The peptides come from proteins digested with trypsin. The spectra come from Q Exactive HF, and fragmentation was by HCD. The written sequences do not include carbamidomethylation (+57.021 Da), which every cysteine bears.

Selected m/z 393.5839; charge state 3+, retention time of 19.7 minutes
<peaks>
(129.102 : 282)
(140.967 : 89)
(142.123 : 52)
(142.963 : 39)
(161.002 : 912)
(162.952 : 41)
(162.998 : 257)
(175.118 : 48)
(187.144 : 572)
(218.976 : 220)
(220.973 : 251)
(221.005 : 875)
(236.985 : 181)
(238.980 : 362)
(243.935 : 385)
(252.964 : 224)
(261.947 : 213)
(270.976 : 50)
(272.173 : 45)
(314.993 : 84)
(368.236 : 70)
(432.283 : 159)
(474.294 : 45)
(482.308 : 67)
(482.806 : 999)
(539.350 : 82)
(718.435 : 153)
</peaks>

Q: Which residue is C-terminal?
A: It is arginine (R).

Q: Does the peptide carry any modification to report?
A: Negative.

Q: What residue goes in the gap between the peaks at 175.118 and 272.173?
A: The distance between the peaks is 97.055, which fits the residue mass of proline (P), 97.053.

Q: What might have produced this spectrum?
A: {"TITKPRPIPR": 0.99}

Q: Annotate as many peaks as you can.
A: 175.118: y1; 272.173: y2; 482.308: y4; 368.236: y6++; 432.283: y7++; 482.806: y8++; 539.350: y9++; 718.435: y6-NH3; 474.294: y8-NH3++; 187.144: a2

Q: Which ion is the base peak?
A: The ion observed at m/z 482.806 is y8++. It represents the last 8 residues (TKPRPIPR), charge 2+.

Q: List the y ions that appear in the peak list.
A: y1, y2, y4, y6, y7, y8 and y9.

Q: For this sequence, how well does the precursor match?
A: The calculated m/z is 393.5838, so the error is +0.3 ppm.

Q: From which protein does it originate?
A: PQ-loop repeat family protein / transmembrane family protein (At4g36850, A0A5S9Y050), residues 223 to 232; it is shared, with other genes numbering 4.